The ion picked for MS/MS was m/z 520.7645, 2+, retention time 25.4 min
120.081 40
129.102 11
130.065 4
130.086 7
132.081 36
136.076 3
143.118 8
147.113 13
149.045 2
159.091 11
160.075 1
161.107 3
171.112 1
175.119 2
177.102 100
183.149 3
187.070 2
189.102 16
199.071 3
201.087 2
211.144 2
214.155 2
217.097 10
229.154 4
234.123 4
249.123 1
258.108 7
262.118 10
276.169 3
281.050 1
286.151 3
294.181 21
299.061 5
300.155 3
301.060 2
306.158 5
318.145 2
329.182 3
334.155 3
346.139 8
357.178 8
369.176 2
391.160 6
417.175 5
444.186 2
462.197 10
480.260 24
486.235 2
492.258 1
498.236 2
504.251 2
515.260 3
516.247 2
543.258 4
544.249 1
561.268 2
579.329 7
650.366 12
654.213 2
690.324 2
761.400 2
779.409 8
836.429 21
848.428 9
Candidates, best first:
  (cam)-FGEAVWFK (prob. 0.85)
  other (prob. 0.15)
Calculated mass: 1039.5127 Da
Share of listed intensity explained: 71%
Backbone bonds with an ion: 7 of 7
Observed mass: 1039.514 Da
Residues the ladder does not order: none
Fragment ions: a1 = 177.10, imm. F = 120.08, y3 = 480.26, y7 = 836.43, y2 = 294.18, y1 = 147.11, y5 = 650.37, imm. W = 159.09, y1-H2O = 129.10, b2 = 262.12, b4 = 462.20, y6 = 779.41, GEAV internal = 357.18, AV-CO internal = 143.12, y1-NH3 = 130.09, GEA internal = 258.11, y4 = 579.33, b3 = 391.16, WF-CO internal = 306.16, b5-H2O = 543.26, a2 = 234.12, WF internal = 334.16, EAV internal = 300.16, y2-H2O = 276.17, y6-H2O = 761.40, EAVW internal = 486.24, GE internal = 187.07, EA internal = 201.09, b5 = 561.27, b4-H2O = 444.19, AV internal = 171.11

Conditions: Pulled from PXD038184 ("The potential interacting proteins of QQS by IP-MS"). The sample derives from Arabidopsis thaliana. Recorded for this sample: material: anthers; time: flower stage 12-15; extract: immunoprecipitate. Cleaved with trypsin. Peptides were fragmented with HCD and the spectra were recorded on LTQ.